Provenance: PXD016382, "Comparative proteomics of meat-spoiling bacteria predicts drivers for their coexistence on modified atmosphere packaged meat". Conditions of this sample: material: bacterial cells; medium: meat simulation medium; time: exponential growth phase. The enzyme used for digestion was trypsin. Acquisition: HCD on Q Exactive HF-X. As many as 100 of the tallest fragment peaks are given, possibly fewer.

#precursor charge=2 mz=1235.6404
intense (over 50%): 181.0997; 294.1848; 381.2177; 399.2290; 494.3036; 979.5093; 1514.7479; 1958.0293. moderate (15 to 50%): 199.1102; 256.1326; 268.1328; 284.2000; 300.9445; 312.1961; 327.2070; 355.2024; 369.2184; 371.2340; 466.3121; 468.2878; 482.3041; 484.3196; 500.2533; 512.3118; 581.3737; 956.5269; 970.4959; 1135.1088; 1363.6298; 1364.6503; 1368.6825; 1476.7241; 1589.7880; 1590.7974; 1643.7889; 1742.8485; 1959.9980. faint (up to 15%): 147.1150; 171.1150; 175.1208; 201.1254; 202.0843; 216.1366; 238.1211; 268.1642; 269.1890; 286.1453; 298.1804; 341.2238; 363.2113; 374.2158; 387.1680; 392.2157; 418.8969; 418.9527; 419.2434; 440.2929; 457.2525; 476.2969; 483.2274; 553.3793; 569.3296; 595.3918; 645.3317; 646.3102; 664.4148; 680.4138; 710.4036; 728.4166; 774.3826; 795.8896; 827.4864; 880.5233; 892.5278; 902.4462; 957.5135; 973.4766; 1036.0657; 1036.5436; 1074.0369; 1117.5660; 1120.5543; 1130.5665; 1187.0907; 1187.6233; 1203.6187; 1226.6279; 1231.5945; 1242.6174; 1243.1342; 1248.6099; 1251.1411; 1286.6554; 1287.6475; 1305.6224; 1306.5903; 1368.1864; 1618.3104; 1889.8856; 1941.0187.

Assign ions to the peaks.
175.1208	y1
419.2434	y3
970.4959	y7
1117.5660	y8
1231.5945	y9
1514.7479	y11
1643.7889	y12
1742.8485	y13
1889.8856	y14
199.1102	b2
256.1326	b3
355.2024	b4
468.2878	b5
581.3737	b6
728.4166	b7
827.4864	b8
956.5269	b9
181.0997	b2-H2O
238.1211	b3-H2O
664.4148	b7-CH4SO
710.4036	b7-H2O
892.5278	b9-CH4SO
171.1150	a2
327.2070	a4
440.2929	a5
553.3793	a6
1226.6279	precursor-H2O^2
371.2340	int(TGVL)
374.2158	int(LLM[Oxidation])

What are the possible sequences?
PTGVLLM[Oxidation]VEPWNFPYYQIMR (0.99)

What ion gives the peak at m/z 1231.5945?
At m/z 1231.5945: y9, corresponding to the last 9 residues (NFPYYQIMR), charge 1+.

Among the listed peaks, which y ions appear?
y1, y3, y7, y8, y9, y11, y12, y13 and y14.

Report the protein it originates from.
NAD-dependent succinate-semialdehyde dehydrogenase (KII88_02970, A0AB35FXT2, Leuconostoc gelidum), residues 120 to 139; the same sequence is also encoded elsewhere (other genes: 2).